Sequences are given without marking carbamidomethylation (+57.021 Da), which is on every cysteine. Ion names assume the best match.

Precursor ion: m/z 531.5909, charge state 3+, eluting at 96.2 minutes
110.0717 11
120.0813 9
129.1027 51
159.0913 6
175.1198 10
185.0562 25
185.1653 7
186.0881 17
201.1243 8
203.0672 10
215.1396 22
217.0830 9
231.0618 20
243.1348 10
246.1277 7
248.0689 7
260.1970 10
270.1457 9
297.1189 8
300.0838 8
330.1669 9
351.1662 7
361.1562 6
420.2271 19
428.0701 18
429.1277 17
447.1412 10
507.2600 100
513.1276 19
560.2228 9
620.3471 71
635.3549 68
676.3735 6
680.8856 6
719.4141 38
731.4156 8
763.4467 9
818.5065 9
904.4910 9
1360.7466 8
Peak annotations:
- y1-H2O, 129.1027
- internal-GQ, 186.0881
- internal-IS, 201.1243
- a2, 203.0672
- internal-EL-CO, 215.1396
- internal-SE, 217.0830
- b2, 231.0618
- internal-EL, 243.1348
- internal-SC, 248.0689
- y2, 260.1970
- b3-H2O, 300.0838
- internal-SEL, 330.1669
- internal-ISC, 361.1562
- y3, 420.2271
- b4-H2O, 429.1277
- b4, 447.1412
- y4, 507.2600
- b5, 560.2228
- y5, 620.3471
- y6, 719.4141
- y8, 904.4910
Best candidate: DDSELEGQVISCLK 0.99
Modifications: only the fixed ones
Formula: C65H109N17O27S
Error: +6.8 ppm
From protein: Golgi apparatus protein 1 (Glg1, Q61543)
Protein's organism: Mus musculus
Measured neutral mass: 1591.751 Da
Stretches of unproven order: S3-E4, G7-Q8, L13-K14

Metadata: The biological source of the sample is Mus musculus. The sample: strain: A20; tumor type: B cell lymphoma; extract: membrane-enriched fraction. Digestion was done with trypsin. The measurements used Q Exactive as the mass spectrometer and HCD for fragmentation.